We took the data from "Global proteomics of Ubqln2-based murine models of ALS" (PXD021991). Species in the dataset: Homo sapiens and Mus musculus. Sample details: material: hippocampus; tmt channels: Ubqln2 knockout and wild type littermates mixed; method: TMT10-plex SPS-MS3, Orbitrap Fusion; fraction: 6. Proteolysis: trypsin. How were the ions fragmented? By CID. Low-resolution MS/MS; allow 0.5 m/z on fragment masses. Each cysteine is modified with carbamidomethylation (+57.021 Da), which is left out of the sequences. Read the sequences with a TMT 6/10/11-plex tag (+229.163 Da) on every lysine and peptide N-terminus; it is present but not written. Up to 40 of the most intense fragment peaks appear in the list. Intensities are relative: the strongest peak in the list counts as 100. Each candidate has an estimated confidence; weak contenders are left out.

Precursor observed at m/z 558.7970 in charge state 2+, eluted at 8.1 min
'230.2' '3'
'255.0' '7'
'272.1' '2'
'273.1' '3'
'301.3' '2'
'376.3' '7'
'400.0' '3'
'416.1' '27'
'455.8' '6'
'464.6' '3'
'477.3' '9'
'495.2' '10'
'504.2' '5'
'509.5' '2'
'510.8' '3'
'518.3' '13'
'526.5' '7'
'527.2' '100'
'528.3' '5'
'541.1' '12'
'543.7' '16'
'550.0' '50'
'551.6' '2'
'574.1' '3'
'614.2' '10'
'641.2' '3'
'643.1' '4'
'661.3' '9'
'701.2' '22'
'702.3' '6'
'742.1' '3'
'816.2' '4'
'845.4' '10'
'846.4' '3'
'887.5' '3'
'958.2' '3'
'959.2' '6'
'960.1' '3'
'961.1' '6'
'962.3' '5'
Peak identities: 272.1 [y2 +PR]; 614.2 [y6]; 701.2 [y7 +S]; 816.2 [y8 +D]; 416.1 [b2 +AD]; 574.1 [b4 +SA]; 661.3 [b5 +S]; 845.4 [b7 +PS]; 255.0 [y2-NH3]; 643.1 [b5-H2O]; 273.1 [a1]; 550.0 [p-H2O^2+]; 702.3 [y7 iso1]; 846.4 [b7 iso1]
First choice: ADSASPSPR (99%)
Elemental formula: C43[13C]4H78N13[15N]O17
Precursor mass error: +1.8 ppm
Matched intensity: 40%
Protein's organism: Mus musculus